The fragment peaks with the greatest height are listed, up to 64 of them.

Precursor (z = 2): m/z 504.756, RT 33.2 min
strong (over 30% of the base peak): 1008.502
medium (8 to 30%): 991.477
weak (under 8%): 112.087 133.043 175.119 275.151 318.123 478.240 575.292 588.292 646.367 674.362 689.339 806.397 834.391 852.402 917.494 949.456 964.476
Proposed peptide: RYTGPVC[+57.0215]R
How sure: almost certain, 99%
PTMs: carbamidomethylation on C7; Formula: C42H69N15O12S; Monoisotopic mass: 1007.4971 Da; Intensity explained: 81%; Cleavages seen: 7 of 7; Order not shown by the fragments: none
Ion assignments: 175.119 = y1; 588.292 = y5; 689.339 = y6; 852.402 = y7; 478.240 = b4; 575.292 = b5; 674.362 = b6; 834.391 = b7; 318.123 = y2-NH3; 646.367 = a6; 806.397 = a7; 1008.502 = precursor; 112.087 = imm(R-NH3); 133.043 = imm(C(cam))

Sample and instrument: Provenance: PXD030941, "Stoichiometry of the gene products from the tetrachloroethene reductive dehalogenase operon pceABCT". Protease: trypsin. Spectra from Orbitrap Exploris 480.